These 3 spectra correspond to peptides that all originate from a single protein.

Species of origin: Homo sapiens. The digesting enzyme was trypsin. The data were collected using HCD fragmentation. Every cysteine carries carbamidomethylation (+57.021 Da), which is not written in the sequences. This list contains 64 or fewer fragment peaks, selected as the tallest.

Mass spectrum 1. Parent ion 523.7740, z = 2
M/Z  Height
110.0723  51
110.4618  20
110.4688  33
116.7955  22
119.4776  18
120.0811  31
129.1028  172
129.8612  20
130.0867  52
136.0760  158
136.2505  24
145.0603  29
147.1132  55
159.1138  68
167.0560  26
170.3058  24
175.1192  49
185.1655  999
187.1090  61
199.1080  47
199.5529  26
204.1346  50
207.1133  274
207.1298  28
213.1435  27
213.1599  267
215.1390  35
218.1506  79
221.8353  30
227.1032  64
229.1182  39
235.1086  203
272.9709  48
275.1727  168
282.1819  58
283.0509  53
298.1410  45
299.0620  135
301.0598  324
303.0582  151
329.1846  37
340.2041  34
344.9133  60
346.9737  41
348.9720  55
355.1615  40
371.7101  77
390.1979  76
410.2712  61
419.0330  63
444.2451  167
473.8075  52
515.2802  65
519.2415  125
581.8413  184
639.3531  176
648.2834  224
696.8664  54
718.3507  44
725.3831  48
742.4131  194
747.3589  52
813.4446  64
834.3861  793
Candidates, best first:
1) LVSVQ(deam)EDAGK [0.99]
Peak assignments: 185.1655: a2; 834.3861: y8; 213.1599: b2; 648.2834: y6; 129.1028: y1-18; 275.1727: y3; 519.2415: y5; 390.1979: y4; 187.1090: y2-17; 282.1819: b3-18; 147.1132: y1; 747.3589: y7; 130.0867: y1-17; 204.1346: y2; 229.1182: int VQ(deam)

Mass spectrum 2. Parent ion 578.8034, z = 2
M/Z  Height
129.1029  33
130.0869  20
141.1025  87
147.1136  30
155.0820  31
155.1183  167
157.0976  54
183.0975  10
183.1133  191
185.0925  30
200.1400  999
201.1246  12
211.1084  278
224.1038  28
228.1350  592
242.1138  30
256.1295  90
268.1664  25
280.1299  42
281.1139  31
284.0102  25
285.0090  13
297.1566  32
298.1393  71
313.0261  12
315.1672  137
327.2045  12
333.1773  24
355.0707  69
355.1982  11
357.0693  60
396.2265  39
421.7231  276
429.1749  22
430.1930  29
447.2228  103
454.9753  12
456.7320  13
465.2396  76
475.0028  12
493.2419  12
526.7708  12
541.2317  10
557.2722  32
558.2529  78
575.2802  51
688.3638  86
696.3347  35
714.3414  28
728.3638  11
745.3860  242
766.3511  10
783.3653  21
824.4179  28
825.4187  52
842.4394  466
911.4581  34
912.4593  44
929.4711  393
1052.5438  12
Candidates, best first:
1) NISPGLQNGEK [0.99]
Peak assignments: 200.1400: a2; 228.1350: b2; 842.4394: y8; 929.4711: y9; 211.1084: b2-17; 421.7231: y8^2; 745.3860: y7; 183.1133: int IS-18; 315.1672: b3; 447.2228: y4; 688.3638: y6; 558.2529: y5-17; 465.2396: y9^2; 298.1393: b3-17; 157.0976: int SP-28; 825.4187: y8-17; 575.2802: y5; 396.2265: int PGLQ; 911.4581: y9-18; 129.1029: y1-18; 557.2722: y5-18; 297.1566: b3-18; 155.0820: int PG; 147.1136: y1; 185.0925: int SP; 242.1138: int SPG; 430.1930: y4-17; 224.1038: int SPG-18; 268.1664: int PGL; 333.1773: y3; 429.1749: int QNGE; 130.0869: y1-17; 201.1246: int IS; 355.1982: int ISPG; 728.3638: y7-17

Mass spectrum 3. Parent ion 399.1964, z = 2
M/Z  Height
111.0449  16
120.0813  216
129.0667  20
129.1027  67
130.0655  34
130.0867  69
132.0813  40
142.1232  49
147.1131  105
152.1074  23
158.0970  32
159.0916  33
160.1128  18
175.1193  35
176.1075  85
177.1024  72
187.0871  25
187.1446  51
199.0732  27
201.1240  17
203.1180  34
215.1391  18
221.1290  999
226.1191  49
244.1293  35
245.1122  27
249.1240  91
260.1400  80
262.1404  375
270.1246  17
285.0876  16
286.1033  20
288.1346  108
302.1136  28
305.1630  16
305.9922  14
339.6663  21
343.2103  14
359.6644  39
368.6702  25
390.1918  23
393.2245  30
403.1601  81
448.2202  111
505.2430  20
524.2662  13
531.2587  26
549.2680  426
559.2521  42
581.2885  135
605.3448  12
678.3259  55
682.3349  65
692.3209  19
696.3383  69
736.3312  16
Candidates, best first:
1) TFTWDK [0.99]
Peak assignments: 221.1290: a2; 549.2680: y4; 262.1404: y2; 120.0813: F immonium; 448.2202: y3; 288.1346: int TW; 147.1131: y1; 249.1240: b2; 403.1601: int TWD; 260.1400: int TW-28; 696.3383: y5; 130.0867: y1-17; 129.1027: y1-18; 678.3259: y5-18; 244.1293: y2-18; 159.0916: W immonium; 302.1136: int WD; 245.1122: y2-17; 531.2587: y4-18; 390.1918: precursor-18^2; 339.6663: y5-18^2; 270.1246: int TW-18

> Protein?
1-phosphatidylinositol 3-phosphate 5-kinase (PIKFYVE, Q9Y2I7).